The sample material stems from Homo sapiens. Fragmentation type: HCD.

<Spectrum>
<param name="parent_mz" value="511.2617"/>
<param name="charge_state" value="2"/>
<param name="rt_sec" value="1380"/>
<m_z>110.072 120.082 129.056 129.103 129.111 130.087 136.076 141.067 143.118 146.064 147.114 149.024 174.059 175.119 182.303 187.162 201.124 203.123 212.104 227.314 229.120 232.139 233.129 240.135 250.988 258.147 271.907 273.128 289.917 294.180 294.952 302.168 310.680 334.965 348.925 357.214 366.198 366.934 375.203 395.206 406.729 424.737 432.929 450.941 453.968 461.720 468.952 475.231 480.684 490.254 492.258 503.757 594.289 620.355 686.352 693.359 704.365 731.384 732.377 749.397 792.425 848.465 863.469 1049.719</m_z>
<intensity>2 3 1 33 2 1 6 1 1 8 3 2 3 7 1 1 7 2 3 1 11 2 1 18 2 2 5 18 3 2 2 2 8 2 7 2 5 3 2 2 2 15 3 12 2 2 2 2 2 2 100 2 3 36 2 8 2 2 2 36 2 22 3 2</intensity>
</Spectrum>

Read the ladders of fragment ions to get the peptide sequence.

Precursor: m/z 511.2617; charge: 2+; neutral mass: 1020.509 Da.

Start at 19.018 (water plus a proton) and follow the y series from the C-terminus:
y1 175.119: +156.101 = R
y2 232.139: +57.020 = G
y3 395.206: +163.067 = Y
y4 492.258: +97.052 = P
y5 620.355: +128.097 = K
y6 749.397: +129.042 = E
y7 848.465: +99.068 = V
What is left from the last y ion to MH+: 173.05 = M with the terminal +42.01

Start at 1.007 (a proton) and follow the b series from the N-terminus:
b1 174.059: +173.052 = M with the terminal +42.01
b2 273.128: +99.069 = V

The spectrum is assigned to [Acetyl]-MVEKPYGR, calculated mass 1020.506 Da.

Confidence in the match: 0.99
Interpreted peaks:
492.258,y4
749.397,y6
620.355,y5
848.465,y7
273.128,b2
240.135,int EK-H2O
424.737,y7^2+
229.120,int VE
310.680,y5^2+
146.064,a1
175.119,y1
201.124,int VE-CO
136.076,immonium Y
366.198,y6-H2O^2+
174.059,b1
375.203,y6^2+
302.168,y5-NH3^2+
395.206,y3
732.377,y6-NH3
475.231,y4-NH3
731.384,y6-H2O
258.147,int EK
357.214,int VEK
232.139,y2